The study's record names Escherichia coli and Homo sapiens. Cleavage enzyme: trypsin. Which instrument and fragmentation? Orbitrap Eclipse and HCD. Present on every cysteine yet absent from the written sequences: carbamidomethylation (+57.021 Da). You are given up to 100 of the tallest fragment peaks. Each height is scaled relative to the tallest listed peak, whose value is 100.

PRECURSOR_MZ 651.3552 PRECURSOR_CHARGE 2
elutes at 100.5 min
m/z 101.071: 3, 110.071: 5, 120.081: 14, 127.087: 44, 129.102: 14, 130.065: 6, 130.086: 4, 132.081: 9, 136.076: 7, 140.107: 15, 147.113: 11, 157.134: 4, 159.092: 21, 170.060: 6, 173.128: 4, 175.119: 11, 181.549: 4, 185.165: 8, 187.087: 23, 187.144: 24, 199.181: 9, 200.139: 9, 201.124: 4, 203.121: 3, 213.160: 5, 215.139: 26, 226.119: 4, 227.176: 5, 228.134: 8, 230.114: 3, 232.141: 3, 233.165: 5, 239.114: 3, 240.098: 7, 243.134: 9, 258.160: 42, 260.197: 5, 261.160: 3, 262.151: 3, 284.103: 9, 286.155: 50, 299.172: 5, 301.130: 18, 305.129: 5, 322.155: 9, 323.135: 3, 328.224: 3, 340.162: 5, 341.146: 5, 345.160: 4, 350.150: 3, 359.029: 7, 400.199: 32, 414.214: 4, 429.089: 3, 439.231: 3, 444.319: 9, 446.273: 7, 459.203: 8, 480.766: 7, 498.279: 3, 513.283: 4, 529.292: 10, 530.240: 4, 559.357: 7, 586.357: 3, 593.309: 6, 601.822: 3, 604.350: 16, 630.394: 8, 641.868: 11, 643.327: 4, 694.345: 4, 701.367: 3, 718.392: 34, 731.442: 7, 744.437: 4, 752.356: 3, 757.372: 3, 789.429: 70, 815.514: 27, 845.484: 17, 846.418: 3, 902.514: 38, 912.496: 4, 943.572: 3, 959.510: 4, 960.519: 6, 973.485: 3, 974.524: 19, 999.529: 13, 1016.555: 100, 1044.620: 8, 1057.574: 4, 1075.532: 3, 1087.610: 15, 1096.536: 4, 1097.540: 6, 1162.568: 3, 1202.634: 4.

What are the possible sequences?
VWNLANCK(+56.03)LK [0.90]

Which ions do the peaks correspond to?
129.102 = y1-H2O+, 130.086 = y1-NH3+, 147.113 = y1+, 159.092 = imm. W, 200.139 = internal NL-CO, 228.134 = internal NL, 258.160 = a2+, 260.197 = y2+, 286.155 = b2+, 299.172 = internal NLA, 301.130 = internal WN, 345.160 = internal CK(+56.03), 400.199 = b3+, 414.214 = internal WNL, 444.319 = y3+, 459.203 = internal NCK(+56.03), 513.283 = b4+, 530.240 = internal ANCK(+56.03), 593.309 = y9-NH3++, 601.822 = y9++, 604.350 = y4+, 701.367 = y5-NH3+, 718.392 = y5+, 789.429 = y6+, 902.514 = y7+, 999.529 = y8-NH3+, 1016.555 = y8+, 1202.634 = y9+

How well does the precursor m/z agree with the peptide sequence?
Referenced to the computed m/z of 651.3554, the error is -0.3 ppm.